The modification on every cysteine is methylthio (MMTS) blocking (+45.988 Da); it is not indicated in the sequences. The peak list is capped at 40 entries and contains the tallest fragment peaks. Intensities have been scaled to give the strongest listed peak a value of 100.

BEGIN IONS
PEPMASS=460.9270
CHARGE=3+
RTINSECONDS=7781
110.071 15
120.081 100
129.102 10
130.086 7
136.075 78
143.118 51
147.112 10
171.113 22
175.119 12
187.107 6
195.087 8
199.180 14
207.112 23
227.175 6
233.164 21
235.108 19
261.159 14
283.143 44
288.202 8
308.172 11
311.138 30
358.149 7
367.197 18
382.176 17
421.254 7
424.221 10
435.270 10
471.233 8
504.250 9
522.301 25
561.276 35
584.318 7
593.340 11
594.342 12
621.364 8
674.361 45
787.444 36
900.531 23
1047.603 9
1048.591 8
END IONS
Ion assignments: {"147.11": "y(1) +K", "367.20": "y(3) +YG", "504.25": "y(4) +H", "561.28": "y(5) +G", "674.36": "y(6) +L", "787.44": "y(7) +I", "900.53": "y(8) +L", "1047.60": "y(9) +F", "171.11": "b(2) +VA", "129.10": "y(1)-H2O", "130.09": "y(1)-NH3", "187.11": "y(2)-NH3", "143.12": "a(2)", "195.09": "int GH", "199.18": "int LI-CO", "207.11": "int AY-CO", "227.18": "int LI", "233.16": "int FL-CO", "235.11": "int AY", "261.16": "int FL", "283.14": "int YF-CO", "308.17": "int LGH", "311.14": "int YF", "358.15": "int GHY", "382.18": "int AYF", "421.25": "int ILGH", "424.22": "int YFL", "471.23": "int LGHY", "110.07": "H immonium", "120.08": "F immonium", "136.08": "Y immonium"}
ID: VAYFLILGHYGK (prob. 99%)
Formula: C69H101N15O15 | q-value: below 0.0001 | Species: Saccharomyces cerevisiae | Neutral mass: 1379.759 Da

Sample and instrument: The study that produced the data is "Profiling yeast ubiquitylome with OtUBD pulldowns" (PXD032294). Species: Saccharomyces cerevisiae. Sample details: material: whole cell lysate, affinity pulldown eluate; medium: YPD; time: mid-exponential phase. enzyme=trypsin. Analysis was carried out on Q Exactive.